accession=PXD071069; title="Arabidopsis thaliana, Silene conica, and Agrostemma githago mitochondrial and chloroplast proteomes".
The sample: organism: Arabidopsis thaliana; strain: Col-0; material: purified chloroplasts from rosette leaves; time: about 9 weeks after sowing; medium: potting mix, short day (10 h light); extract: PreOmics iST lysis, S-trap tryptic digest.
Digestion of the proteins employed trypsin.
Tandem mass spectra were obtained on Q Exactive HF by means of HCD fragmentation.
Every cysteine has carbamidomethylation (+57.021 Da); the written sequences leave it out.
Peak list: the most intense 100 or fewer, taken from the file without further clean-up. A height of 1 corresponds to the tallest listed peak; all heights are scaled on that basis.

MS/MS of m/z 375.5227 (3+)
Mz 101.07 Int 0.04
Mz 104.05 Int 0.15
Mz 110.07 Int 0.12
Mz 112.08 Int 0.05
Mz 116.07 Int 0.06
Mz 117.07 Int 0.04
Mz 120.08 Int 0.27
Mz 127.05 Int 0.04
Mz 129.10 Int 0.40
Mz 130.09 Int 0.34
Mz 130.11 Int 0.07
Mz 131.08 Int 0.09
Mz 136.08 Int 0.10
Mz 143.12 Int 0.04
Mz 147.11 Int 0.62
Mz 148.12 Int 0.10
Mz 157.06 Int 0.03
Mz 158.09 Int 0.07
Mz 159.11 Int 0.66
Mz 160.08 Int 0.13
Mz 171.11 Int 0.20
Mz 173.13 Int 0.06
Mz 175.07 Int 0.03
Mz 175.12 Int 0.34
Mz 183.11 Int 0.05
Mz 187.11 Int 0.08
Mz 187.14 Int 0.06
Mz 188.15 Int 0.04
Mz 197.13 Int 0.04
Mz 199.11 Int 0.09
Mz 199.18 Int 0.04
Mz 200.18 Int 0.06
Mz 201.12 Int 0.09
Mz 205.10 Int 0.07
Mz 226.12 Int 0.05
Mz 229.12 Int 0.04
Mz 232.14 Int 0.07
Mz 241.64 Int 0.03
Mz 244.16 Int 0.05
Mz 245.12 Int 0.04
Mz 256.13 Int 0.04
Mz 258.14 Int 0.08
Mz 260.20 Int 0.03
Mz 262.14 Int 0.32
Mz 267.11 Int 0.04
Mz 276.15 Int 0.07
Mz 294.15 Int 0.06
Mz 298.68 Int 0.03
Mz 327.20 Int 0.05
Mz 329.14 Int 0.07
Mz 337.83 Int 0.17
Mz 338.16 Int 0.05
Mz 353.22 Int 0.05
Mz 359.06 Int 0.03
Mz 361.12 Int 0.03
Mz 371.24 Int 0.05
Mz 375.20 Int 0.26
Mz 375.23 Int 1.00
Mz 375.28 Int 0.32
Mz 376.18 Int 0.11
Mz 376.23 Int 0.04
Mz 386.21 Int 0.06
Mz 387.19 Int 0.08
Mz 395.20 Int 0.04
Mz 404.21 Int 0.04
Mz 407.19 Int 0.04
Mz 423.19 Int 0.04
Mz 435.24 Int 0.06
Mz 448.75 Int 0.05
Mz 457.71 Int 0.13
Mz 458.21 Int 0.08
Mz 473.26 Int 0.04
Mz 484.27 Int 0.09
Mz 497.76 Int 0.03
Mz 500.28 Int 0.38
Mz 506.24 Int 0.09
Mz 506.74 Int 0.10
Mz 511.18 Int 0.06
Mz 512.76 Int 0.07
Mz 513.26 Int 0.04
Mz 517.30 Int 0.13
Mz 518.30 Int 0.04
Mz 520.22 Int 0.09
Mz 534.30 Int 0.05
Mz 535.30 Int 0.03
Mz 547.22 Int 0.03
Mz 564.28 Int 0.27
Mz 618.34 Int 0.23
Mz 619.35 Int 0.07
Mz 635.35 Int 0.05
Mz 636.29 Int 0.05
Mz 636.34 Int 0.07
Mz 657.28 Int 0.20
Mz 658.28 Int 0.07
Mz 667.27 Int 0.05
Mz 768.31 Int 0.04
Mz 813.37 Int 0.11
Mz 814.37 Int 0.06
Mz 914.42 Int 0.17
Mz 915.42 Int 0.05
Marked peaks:
147.11 y(1)
129.10 y(1)-H2O
130.09 y(1)-NH3
262.14 y(2)
657.28 y(5)
337.83 y(9)+++
914.42 y(8)
457.71 y(8)++
110.07 immonium H
813.37 y(7)
506.74 y(9)++ isotope
148.12 y(1) isotope
506.24 y(9)++
520.22 y(4)
258.14 internal-TGV
458.21 y(8)++ isotope
130.11 y(1)-H2O isotope
329.14 y(5)++
658.28 y(5) isotope
814.37 y(7) isotope
511.18 internal-HEED
294.15 internal-GVH
338.16 y(9)+++ isotope
915.42 y(8) isotope
395.20 internal-TGVH
407.19 y(7)++
256.13 internal-PTG
423.19 internal-GVHE
Call: IPTGVHEEDK
Conf.: confident
Competing matches: none in contention
Modifications: none; Theoretical neutral mass: 1123.5510 Da; Backbone bonds with an ion: 7 of 9; Protein: FAM10 family protein At4g22670 (At4g22670, Q93YR3); Position in protein: 42-51; Observed mass: 1123.546 Da; Order not shown by the fragments: G4-V5